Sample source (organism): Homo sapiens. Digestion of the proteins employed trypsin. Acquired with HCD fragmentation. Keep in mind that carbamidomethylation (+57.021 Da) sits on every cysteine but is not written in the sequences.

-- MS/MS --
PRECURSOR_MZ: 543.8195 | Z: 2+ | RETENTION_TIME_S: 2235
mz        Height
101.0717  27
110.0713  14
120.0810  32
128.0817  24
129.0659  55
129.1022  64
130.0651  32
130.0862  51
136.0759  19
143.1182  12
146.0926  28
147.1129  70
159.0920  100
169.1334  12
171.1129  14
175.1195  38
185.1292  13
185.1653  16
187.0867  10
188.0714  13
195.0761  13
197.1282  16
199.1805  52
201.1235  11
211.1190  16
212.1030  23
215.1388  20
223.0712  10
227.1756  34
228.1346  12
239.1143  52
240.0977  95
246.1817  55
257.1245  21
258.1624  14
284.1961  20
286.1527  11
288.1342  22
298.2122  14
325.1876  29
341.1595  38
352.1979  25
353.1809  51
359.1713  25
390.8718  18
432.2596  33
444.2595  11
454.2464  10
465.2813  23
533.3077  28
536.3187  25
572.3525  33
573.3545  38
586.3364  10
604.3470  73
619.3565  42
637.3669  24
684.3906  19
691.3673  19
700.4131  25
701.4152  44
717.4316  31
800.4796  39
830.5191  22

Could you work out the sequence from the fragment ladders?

The 2+ precursor at m/z 543.8195 corresponds to a neutral mass of 1085.624 Da.

From the C-terminus, the y series, with water plus one proton (19.018) as its origin:
y1 147.1129: +128.0951 = K
y2 246.1817: +99.0688 = V
y3 432.2596: +186.0779 = W
y4 533.3077: +101.0481 = T
y5 604.3470: +71.0393 = A
y6 717.4316: +113.0846 = L/I
y7 830.5191: +113.0875 = L/I
Taking the last y ion from MH+ leaves 256.11 = tentatively Q + Q

Together the steps give <gap 256.11>LLATWVK, with each open stretch written as its mass. Read L as L or I.

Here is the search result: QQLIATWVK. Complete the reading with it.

QQ weighs 256.117, for the gap of 256.11.
Peptide mass: 1085.623 Da (calculated).

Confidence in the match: secure, 99%
Identified fragments: 101.0717 is a(1), 129.1022 is y(1)-H2O, 130.0862 is y(1)-NH3, 147.1129 is y(1), 159.0920 is imm. W, 185.1292 is internal IA, 199.1805 is internal LI-CO, 227.1756 is internal LI, 239.1143 is b(2)-H2O, 240.0977 is b(2)-NH3, 246.1817 is y(2), 257.1245 is b(2), 258.1624 is internal WV-CO, 286.1527 is internal WV, 288.1342 is internal TW, 298.2122 is internal LIA, 341.1595 is internal ATW-H2O, 352.1979 is b(3)-H2O, 353.1809 is b(3)-NH3, 359.1713 is internal ATW, 432.2596 is y(3), 465.2813 is b(4)-H2O, 533.3077 is y(4), 536.3187 is b(5)-H2O, 586.3364 is y(5)-H2O, 604.3470 is y(5), 637.3669 is b(6)-H2O, 717.4316 is y(6), 830.5191 is y(7)